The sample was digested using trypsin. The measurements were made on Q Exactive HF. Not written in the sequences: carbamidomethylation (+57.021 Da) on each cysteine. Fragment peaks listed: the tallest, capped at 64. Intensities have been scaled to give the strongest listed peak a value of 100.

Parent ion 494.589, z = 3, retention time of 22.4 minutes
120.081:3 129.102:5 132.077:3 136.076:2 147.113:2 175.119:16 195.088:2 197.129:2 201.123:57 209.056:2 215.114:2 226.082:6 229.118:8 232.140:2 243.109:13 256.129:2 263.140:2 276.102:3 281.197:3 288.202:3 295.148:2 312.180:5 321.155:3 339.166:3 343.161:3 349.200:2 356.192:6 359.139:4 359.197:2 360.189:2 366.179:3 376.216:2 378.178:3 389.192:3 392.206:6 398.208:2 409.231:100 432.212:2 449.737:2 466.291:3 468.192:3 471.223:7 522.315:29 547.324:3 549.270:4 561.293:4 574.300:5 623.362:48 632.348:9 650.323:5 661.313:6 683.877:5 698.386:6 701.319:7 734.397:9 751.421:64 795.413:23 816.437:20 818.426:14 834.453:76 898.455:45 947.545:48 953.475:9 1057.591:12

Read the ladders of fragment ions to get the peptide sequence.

Converting the precursor at m/z 494.589 (3+) to neutral mass gives 1480.745 Da.

Starting from water plus a proton (19.018), the y series reads from the C-terminus:
y1 175.119: +156.101 = R
y2 312.180: +137.061 = H
y3 409.231: +97.051 = P
y4 522.315: +113.084 = L/I
y5 623.362: +101.047 = T
y6 751.421: +128.059 = Q
y7 898.455: +147.034 = M(+15.99)
Remainder from the last y ion to MH+: 583.30 = residues left unassigned

b ladder as read from the N-terminus, with a proton (1.007) as the base:
b2 229.118: +228.111 = a gap that could be D + L/I, or E + V, or M + P
b3 343.161: +114.043 = N
b4 471.223: +128.062 = Q

Given the precursor mass, the b ion at 471.223 and the y ion at 898.455 break bonds that are 113.08 apart: L/I

Putting the steps together: <gap 228.111>NQLM[Oxidation]QTLPHR. This is not a full sequence. I and L are not distinguished.

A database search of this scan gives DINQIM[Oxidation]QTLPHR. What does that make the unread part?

228.111 = DI (calculated 228.111)
Its calculated mass is 1480.746 Da, and the precursor gives 1480.745.

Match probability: 99%
Identified fragments:
y(1)	175.119
a(2)	201.123
internal-NQ-CO	215.114
b(2)	229.118
internal-NQ	243.109
internal-M[Oxidation]Q	276.102
y(2)-NH3	295.148
y(2)	312.180
b(3)	343.161
internal-INQ	356.192
y(6)++	376.216
y(3)-NH3	392.206
y(3)	409.231
y(7)++	449.737
b(4)	471.223
y(4)	522.315
y(9)-H2O++	561.293
y(5)	623.362
y(11)++	683.877
y(6)-NH3	734.397
y(6)	751.421
y(7)-CH4SO	834.453
y(7)	898.455
y(8)-CH4SO	947.545